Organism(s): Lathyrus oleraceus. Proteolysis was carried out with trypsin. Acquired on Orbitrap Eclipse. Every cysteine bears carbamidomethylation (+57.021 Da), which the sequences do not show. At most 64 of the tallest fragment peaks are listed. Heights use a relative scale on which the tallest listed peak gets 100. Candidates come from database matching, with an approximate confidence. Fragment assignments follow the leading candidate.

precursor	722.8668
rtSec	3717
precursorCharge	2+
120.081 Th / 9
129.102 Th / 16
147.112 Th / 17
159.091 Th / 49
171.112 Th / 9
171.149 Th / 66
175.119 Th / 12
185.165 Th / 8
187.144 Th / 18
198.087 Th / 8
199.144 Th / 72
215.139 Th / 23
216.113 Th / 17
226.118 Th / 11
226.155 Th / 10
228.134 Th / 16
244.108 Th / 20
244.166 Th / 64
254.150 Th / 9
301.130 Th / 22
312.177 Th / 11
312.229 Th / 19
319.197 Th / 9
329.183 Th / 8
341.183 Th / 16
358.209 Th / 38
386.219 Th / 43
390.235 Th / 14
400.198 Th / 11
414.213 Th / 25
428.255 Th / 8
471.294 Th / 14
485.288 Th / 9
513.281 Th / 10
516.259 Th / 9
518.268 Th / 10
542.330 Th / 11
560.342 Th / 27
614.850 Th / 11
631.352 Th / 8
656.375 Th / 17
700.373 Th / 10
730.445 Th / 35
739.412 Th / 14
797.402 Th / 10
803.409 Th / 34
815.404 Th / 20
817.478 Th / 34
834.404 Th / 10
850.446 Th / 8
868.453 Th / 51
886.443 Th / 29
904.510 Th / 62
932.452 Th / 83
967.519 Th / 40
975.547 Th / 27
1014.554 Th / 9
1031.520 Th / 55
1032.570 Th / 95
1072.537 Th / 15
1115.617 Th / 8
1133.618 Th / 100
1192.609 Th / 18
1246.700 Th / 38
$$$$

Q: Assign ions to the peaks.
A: y1 +K at 147.11, y2 +P at 244.17, y3 +N at 358.21, y4 +L at 471.29, y5 +A at 542.33, y6 +N at 656.38, y7 +M(ox) at 803.41, y8 +E at 932.45, y9 +V at 1031.52, y9^2 at 516.26, b2 +LG at 171.11, b3 +G at 228.13, b4 +W at 414.21, b5 +V at 513.28, y1-H2O at 129.10, y2-H2O at 226.16, y3-NH3 at 341.18, y7-CH4SO at 739.41, y8-CH4SO at 868.45, y9-CH4SO at 967.52, a4 at 386.22, a5 at 485.29, int GGW at 301.13, int GGWV at 400.20, Imm-W at 159.09

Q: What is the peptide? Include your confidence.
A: {"LGGWVEM(ox)NALNPK": "99%"}

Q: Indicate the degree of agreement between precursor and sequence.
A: A theoretical m/z of 722.8663 puts the error at +0.7 ppm.

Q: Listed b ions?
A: b2, b3, b4 and b5.